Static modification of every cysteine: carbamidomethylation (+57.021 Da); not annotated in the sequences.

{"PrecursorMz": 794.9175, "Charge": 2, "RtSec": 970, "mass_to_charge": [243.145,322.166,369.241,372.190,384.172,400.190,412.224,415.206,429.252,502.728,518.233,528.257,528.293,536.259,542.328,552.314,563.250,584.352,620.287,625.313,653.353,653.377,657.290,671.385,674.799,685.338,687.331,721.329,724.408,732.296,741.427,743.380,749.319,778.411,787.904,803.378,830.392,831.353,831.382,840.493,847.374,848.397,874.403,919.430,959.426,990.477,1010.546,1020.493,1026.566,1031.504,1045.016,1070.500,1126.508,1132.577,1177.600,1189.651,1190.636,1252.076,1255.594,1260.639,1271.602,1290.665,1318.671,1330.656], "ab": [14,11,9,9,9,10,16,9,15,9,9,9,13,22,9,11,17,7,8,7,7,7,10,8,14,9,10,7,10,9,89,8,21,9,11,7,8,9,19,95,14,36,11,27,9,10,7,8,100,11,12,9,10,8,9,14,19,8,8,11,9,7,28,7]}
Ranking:
1. GNVEYWVAQIQPGK: 99%
Chemical formula: C73H109N19O21 | Calculated mass: 1587.8045 Da | Precursor error: +10.0 ppm | Matched intensity: 57% | Bond coverage: 8 of 13 | Observed mass: 1587.820 Da
Peak identities:
mz,ion
243.145,a3
372.190,a4
400.190,b4
412.224,y4-NH3
429.252,y4
542.328,y5
563.250,b5
653.353,y6-NH3
721.329,a6
724.408,y7-NH3
732.296,b6-NH3
741.427,y7
749.319,b6
830.392,b7-H2O
831.353,b7-NH3
840.493,y8
848.397,b7
919.430,b8
1026.566,y9
1189.651,y10
1271.602,b11-NH3
1318.671,y11

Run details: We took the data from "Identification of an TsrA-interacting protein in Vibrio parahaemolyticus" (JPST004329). Conditions of this sample: organism: Vibrio parahaemolyticus; strain: RIMD2210633. Proteolysis was carried out with trypsin.